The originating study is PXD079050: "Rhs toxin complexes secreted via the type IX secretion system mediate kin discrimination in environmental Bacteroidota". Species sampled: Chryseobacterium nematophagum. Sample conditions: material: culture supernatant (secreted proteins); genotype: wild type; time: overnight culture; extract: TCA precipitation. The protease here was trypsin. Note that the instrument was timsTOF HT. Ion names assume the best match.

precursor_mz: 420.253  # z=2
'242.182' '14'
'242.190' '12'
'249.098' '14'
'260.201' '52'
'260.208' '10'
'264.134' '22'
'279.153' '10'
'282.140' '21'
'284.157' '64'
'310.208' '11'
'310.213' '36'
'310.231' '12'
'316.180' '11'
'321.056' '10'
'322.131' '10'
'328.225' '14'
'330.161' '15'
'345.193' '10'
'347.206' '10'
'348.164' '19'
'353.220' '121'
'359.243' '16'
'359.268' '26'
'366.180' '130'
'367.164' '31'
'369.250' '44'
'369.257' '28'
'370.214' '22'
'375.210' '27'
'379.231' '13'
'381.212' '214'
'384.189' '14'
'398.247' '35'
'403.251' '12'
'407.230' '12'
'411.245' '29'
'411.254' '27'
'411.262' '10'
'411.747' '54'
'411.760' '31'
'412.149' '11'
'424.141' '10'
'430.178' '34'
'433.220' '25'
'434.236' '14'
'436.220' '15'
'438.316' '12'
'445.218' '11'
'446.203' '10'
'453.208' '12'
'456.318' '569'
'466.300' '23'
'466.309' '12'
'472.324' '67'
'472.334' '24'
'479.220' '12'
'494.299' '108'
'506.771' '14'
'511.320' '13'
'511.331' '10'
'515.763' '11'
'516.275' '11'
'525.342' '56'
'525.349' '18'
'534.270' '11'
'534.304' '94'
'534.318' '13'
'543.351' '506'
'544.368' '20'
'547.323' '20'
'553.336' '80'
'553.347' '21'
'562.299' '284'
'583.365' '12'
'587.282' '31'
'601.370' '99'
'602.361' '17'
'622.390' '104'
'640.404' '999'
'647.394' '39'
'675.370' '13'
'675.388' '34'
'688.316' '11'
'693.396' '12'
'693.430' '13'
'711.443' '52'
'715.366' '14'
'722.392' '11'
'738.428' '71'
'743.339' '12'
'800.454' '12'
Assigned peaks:
- y2+, 260.201
- PVL internal, 310.213
- y3+, 359.268
- b4-H2O+, 366.180
- b4-NH3+, 367.164
- PSPV internal, 381.212
- b4+, 384.189
- precursor-H2O++, 411.245
- precursor-NH3++, 411.747
- y4+, 456.318
- PSPVL internal, 494.299
- y5-H2O+, 525.342
- y5+, 543.351
- b6-H2O+, 562.299
- y6-H2O+, 622.390
- y6+, 640.404
- b7-H2O+, 675.388
- b7+, 693.396
- y7-H2O+, 693.430
- y7+, 711.443
Rank 1: QAPSPVLK, probability 99%
Chemical formula: C38H66N10O11; Calculated monoisotopic mass: 838.4913 Da; Backbone bonds with an ion: 7 of 7; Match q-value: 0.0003; Observed mass: 838.491 Da; Order not shown by the fragments: none
Probably co-isolated: TKYEHELALR, charge 3, m/z 420.56; its peaks: y3+ 359.243, y4+ 472.324, y5+ 601.370, y6+ 738.428